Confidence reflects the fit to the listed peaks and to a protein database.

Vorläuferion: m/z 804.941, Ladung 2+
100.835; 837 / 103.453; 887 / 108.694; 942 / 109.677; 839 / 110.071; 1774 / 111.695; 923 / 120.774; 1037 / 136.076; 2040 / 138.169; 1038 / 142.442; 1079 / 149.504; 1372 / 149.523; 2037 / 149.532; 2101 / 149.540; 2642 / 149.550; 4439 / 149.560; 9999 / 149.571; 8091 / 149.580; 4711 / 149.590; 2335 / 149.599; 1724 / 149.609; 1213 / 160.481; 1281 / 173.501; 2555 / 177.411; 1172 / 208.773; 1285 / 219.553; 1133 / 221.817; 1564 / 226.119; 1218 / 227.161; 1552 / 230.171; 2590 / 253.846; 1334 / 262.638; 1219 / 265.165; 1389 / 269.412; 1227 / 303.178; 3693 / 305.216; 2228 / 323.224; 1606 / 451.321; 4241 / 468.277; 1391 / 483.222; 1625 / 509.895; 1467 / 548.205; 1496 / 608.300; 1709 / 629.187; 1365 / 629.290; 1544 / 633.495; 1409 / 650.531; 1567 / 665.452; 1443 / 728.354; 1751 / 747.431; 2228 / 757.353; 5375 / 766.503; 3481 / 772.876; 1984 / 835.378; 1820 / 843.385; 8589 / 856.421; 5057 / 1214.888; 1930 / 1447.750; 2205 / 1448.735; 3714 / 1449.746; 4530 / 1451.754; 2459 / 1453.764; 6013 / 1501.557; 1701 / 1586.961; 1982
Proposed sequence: DRDLEVDTTLK[TMTpro]
Conf.: confident, 99%
Alternatives: none close
Formula: C62[13C]7H118N16[15N]2O25; Bond coverage: 6 of 10; Protein's organism: Mus musculus; Measured neutral mass: 1607.867 Da; Order not fixed by the main ion series: R2-E5, T9-L10
Explained peaks:
y1	451.321
y3	665.452
y4	766.503
y10^2	747.431
b5	629.290
b6	728.354
b7	843.385
b4-NH3	483.222
intact tag	305.216

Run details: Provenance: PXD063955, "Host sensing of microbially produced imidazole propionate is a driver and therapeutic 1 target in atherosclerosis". The sample was obtained from Mus musculus. Enzyme: trypsin. Spectra from Orbitrap Fusion, fragmentation method HCD.